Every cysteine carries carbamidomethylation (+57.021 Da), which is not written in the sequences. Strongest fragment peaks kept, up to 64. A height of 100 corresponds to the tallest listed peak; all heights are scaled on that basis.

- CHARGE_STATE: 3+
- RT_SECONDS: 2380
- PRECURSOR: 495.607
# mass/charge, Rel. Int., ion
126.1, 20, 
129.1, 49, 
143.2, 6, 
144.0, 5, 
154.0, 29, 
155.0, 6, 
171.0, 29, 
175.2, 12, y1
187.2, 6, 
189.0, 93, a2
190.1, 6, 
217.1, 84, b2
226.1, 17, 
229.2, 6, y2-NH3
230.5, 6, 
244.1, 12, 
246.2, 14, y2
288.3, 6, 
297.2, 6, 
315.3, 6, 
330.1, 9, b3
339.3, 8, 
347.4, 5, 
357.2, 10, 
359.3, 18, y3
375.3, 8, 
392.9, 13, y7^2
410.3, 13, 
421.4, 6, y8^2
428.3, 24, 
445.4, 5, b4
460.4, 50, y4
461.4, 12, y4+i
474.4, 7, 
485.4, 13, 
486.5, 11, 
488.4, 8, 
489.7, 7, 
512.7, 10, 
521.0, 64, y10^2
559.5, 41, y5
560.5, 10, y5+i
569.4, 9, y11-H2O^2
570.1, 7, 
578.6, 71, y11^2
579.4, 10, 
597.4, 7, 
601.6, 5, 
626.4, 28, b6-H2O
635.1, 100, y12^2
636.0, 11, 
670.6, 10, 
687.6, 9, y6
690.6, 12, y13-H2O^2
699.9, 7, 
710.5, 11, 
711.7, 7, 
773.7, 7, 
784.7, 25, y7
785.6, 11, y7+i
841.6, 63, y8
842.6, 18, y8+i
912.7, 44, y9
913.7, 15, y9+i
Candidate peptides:
1. SELDKAGPQVTLAR (confidence 0.99)
Modifications: none
Monoisotopic mass: 1483.7995 Da
Intensity explained: 67%
Residues whose order the peaks leave open: S1-E2

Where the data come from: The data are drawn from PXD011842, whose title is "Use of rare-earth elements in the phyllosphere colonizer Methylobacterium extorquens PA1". Species: Methylorubrum extorquens PA1. Cleaved with trypsin. Precursors were fragmented using HCD; instrument: Orbitrap Fusion. Fragments were measured at unit resolution, so match them within 0.5 m/z.